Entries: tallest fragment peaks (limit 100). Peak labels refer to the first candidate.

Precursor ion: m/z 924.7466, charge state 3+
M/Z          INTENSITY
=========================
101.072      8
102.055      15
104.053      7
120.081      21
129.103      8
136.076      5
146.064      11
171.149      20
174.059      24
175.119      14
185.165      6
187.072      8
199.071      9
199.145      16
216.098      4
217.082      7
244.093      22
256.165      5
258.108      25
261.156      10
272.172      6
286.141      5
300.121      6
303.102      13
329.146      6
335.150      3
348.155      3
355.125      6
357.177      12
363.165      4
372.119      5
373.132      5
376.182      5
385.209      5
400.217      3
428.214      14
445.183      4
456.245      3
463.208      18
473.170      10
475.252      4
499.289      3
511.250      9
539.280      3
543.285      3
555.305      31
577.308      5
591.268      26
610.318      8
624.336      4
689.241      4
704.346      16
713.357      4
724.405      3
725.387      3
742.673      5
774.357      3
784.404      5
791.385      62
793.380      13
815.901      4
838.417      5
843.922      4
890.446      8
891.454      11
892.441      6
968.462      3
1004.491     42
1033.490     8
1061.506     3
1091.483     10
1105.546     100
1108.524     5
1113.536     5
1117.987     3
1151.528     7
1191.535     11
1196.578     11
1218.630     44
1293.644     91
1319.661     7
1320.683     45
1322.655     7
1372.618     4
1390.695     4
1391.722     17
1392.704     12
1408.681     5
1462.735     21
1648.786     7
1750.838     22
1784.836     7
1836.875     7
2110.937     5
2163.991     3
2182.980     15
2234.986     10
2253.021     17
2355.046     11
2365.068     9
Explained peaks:
- 101.072: imm Q
- 102.055: imm E
- 120.081: imm F
- 175.119: y1
- 216.098: a3
- 244.093: b3
- 272.172: y2
- 555.305: y4
- 784.404: y6
- 1091.483: y20(2+)
- 1113.536: y9
- 1191.535: y22(2+)
- 1372.618: y12
- 2110.937: y19
- 2163.991: y20-18
- 2234.986: y21-18
- 2253.021: y21
- 2365.068: y22-17
Best hit: GDAFEAAGDTNHTLSGDSNQTQPWPR
Conf.: strong
Formula: C116H170N36O44
Monoisotopic mass: 2771.2172 Da
Explained intensity: 17%
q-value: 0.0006
Source protein: Flagellar Member 4 (Tb08.6H23.220, Q57U50)
Precursor neutral mass: 2771.218 Da
Order not shown by the fragments: G1-A3, G8-L14, S15-D17, S18-Q20, T21-Q22, P23-W24

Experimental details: The origin of the sample is Trypanosoma brucei. Conditions of this sample: material: cells; time: bloodstream form. Proteins were proteolysed with trypsin. Instrument for these spectra: Q Exactive. Fragments with a clear isotope pattern were recalculated as singly charged ions.